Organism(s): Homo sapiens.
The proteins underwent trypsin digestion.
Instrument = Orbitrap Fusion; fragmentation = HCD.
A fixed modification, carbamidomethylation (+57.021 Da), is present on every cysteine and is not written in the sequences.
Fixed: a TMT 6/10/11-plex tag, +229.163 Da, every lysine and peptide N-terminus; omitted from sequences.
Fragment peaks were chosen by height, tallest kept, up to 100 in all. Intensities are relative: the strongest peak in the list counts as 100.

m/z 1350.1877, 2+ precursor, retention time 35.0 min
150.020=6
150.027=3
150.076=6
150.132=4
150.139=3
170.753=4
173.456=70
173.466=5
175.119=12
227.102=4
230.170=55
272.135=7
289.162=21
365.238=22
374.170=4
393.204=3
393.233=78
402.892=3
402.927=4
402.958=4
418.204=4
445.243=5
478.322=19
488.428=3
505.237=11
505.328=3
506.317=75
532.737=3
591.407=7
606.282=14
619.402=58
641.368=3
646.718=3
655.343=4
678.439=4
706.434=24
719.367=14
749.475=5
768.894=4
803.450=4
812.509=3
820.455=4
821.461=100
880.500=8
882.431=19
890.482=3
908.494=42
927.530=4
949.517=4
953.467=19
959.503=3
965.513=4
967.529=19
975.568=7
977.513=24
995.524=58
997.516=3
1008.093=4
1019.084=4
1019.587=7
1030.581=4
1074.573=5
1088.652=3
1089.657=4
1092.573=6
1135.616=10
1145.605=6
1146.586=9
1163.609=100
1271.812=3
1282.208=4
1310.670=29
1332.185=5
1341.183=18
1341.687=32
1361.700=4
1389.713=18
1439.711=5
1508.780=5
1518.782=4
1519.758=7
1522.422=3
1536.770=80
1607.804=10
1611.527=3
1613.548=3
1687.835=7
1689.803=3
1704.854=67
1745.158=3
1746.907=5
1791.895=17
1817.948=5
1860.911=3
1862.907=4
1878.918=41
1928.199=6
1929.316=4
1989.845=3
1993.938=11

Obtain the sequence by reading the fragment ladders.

The 2+ precursor at m/z 1350.1877 corresponds to a neutral mass of 2698.361 Da.

Beginning at water plus a proton (19.018), read the y ions from the C-terminus:
y1 175.119: +156.101 = R
y2 289.162: +114.043 = N
y3 418.204: +129.042 = E
y4 505.237: +87.033 = S
y5 606.282: +101.045 = T
y6 719.367: +113.085 = L/I
y7 882.431: +163.064 = Y
y8 953.467: +71.036 = A
y? 1310.670: +357.203 = an open gap
y? 1439.711: +129.041 = E
y? 1607.804: +168.093 = a gap consistent with A + P
y? 1704.854: +97.050 = P
y? 1791.895: +87.041 = S
y? 1878.918: +87.023 = S
y? 1993.938: +115.020 = D
Spacing between the final y ion and MH+: 705.43 = an open gap

Starting from a proton (1.007), the b series reads from the N-terminus:
b1 393.233: +392.226 = Y with the terminal +229.16
b2 506.317: +113.084 = L/I
b3 619.402: +113.085 = L/I
b4 706.434: +87.032 = S
b5 821.461: +115.027 = D
b6 908.494: +87.033 = S
b7 995.524: +87.030 = S
b8 1092.573: +97.049 = P
b9 1163.609: +71.036 = A
b11 1389.713: +226.104 = a gap consistent with E + P
b12 1536.770: +147.057 = F
b14 1746.907: +210.137 = a gap consistent with L/I + P
b15 1817.948: +71.041 = A

The complement of y 1439.711 lies 97.06 from b 1163.609: P

Partial sequence: YLLSDSSPAPEF[210.137 Da]AYLTSENR. Mass does not tell L from I, so L stands for either.

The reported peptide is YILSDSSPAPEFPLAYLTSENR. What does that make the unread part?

Gap 210.137 -> PL (210.137)
Peptide mass: 2698.369 Da (calculated).

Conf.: 99%
Peaks accounted for: 175.12 y(1), 227.10 int. PE, 230.17 cleaved tag, 272.14 y(2)-NH3, 289.16 y(2), 365.24 a(1), 374.17 int. PEF, 393.23 b(1), 418.20 y(3), 445.24 int. PLAY, 478.32 a(2), 505.24 y(4), 506.32 b(2), 591.41 a(3), 606.28 y(5), 619.40 b(3), 655.34 int. PEFPLA, 678.44 a(4), 706.43 b(4), 719.37 y(6), 768.89 y(13) 2+, 803.45 b(5)-H2O, 821.46 b(5), 880.50 a(6), 882.43 y(7), 890.48 b(6)-H2O, 908.49 b(6), 953.47 y(8), 967.53 a(7), 977.51 b(7)-H2O, 995.52 b(7), 1074.57 b(8)-H2O, 1092.57 b(8), 1135.62 a(9), 1145.61 b(9)-H2O, 1146.59 y(10)-NH3, 1163.61 b(9), 1310.67 y(11), 1341.18 precursor-H2O 2+, 1341.69 precursor-NH3 2+, 1389.71 b(11), 1439.71 y(12), 1508.78 a(12), 1536.77 b(12), 1607.80 y(14), 1687.84 y(15)-NH3, 1704.85 y(15), 1746.91 b(14), 1791.90 y(16), 1817.95 b(15), 1860.91 y(17)-H2O, 1878.92 y(17), 1993.94 y(18)